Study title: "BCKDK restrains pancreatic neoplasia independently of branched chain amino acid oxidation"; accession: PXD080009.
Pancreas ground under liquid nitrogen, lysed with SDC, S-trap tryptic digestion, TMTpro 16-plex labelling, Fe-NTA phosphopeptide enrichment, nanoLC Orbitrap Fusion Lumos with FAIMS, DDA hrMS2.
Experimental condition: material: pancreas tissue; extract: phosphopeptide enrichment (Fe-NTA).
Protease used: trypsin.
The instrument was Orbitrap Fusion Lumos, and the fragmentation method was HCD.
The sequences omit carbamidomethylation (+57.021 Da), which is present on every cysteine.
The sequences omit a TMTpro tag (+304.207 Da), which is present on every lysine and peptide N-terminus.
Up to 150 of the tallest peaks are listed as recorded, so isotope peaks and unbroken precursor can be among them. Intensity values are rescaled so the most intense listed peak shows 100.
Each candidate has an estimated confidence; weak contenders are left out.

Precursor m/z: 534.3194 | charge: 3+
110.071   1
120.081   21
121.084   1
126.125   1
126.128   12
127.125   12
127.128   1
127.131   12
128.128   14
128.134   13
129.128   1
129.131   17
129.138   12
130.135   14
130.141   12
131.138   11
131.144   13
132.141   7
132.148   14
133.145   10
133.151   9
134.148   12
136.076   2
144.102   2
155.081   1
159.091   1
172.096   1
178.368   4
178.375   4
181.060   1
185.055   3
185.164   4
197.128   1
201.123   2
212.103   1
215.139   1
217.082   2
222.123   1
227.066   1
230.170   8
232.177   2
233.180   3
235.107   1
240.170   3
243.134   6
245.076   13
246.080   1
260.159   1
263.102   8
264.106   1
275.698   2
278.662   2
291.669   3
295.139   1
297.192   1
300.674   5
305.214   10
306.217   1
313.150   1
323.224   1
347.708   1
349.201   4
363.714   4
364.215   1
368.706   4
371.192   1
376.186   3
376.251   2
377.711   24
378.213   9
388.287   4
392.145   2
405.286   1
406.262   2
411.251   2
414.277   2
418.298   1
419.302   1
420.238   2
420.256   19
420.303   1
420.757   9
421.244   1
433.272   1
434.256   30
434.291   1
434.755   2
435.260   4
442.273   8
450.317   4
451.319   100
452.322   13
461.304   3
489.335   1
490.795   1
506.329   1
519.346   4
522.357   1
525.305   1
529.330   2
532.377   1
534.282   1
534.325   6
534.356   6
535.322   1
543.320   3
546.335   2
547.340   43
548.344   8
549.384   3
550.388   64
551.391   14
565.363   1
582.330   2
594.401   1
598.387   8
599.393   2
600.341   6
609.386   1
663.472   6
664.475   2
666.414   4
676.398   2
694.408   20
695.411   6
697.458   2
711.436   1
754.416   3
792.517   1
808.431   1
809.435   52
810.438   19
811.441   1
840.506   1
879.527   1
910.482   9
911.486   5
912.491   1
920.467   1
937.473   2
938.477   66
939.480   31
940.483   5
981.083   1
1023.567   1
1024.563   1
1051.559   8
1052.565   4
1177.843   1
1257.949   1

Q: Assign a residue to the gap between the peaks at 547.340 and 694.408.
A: Gap 147.068: phenylalanine (F), residue mass 147.068.

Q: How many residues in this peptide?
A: Residues: 8.

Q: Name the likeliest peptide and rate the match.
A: ELFDELVK (confidence 99%)

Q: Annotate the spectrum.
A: 451.319 -> y1 | 938.477 -> b5 | 550.388 -> y2 | 809.435 -> b4 | 547.340 -> b2 | 939.480 -> b5 M+1 | 434.256 -> b1 | 120.081 -> immonium F | 694.408 -> b3 | 810.438 -> b4 M+1 | 129.131 -> reporter | 128.128 -> reporter | 130.135 -> reporter | 132.148 -> reporter | 551.391 -> y2 M+1 | 452.322 -> y1 M+1 | 128.134 -> reporter | 245.076 -> internal-DE | 131.144 -> reporter | 127.131 -> reporter | 130.141 -> reporter | 127.125 -> reporter | 126.128 -> reporter | 129.138 -> reporter | 134.148 -> reporter | 131.138 -> reporter | 133.145 -> reporter | 305.214 -> tag ion | 910.482 -> a5 | 133.151 -> reporter | 263.102 -> internal-FD | 548.344 -> b2 M+1 | 1051.559 -> b6 | 132.141 -> reporter | 695.411 -> b3 M+1 | 243.134 -> internal-EL | 663.472 -> y3 | 911.486 -> a5 M+1 | 940.483 -> b5 M+2 | 666.414 -> a3 | 435.260 -> b1 M+1 | 1052.565 -> b6 M+1 | 519.346 -> a2 | 376.186 -> internal-LFD | 529.330 -> b2-H2O | 275.698 -> y2^2 | 406.262 -> a1 | 664.475 -> y3 M+1 | 392.145 -> internal-FDE | 217.082 -> internal-DE-CO | 676.398 -> b3-H2O | 215.139 -> internal-EL-CO | 121.084 -> immonium F M+1 | 235.107 -> internal-FD-CO | 1023.567 -> a6 | 434.291 -> y1-NH3 | 227.066 -> internal-DE-H2O | 306.217 -> tag ion M+1 | 920.467 -> b5-H2O | 792.517 -> y4 | 264.106 -> internal-FD M+1 | 1024.563 -> a6 M+1 | 246.080 -> internal-DE M+1 | 811.441 -> b4 M+2 | 129.128 -> reporter | 127.128 -> reporter | 912.491 -> a5 M+2 | 532.377 -> y2-H2O | 126.125 -> reporter